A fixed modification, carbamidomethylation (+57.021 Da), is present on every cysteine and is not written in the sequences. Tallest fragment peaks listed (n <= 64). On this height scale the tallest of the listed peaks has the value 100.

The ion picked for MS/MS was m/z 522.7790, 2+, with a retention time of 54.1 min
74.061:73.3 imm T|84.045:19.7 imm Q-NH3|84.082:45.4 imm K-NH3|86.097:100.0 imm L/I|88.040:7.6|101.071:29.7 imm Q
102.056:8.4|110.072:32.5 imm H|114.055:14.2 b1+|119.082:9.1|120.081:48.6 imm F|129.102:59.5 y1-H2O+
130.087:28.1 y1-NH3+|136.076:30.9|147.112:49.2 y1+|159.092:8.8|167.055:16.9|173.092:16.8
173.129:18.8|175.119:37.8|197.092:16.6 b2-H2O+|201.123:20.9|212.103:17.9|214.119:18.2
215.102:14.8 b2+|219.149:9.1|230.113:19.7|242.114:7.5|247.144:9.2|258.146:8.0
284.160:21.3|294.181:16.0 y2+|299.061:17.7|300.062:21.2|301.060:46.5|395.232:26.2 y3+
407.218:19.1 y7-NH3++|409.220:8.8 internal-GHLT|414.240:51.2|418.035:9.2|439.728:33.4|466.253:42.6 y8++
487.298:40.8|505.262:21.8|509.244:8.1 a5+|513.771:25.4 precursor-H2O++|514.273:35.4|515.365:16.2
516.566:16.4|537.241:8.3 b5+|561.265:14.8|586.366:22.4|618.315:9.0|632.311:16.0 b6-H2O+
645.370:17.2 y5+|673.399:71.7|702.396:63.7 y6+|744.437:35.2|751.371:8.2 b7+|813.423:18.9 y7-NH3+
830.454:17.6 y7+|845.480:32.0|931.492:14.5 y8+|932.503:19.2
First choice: [Acetyl]-ATQGHLTFK 99%
Modifications: acetylation on the N-terminus
Chemical formula: C47H73N13O14
Monoisotopic mass: 1043.5400 Da
Matched intensity: 51%
Cleavages seen: 8 of 8
Protein: Zinc finger protein 616 (ZNF616, Q08AN1)
Taxon: Homo sapiens
Precursor neutral mass: 1043.543 Da
Stretches of unproven order: none

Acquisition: Species sampled: Homo sapiens. Sample details: strain: HEK293T; material: cells. Cleaved with trypsin. The technique used to fragment the peptides was HCD.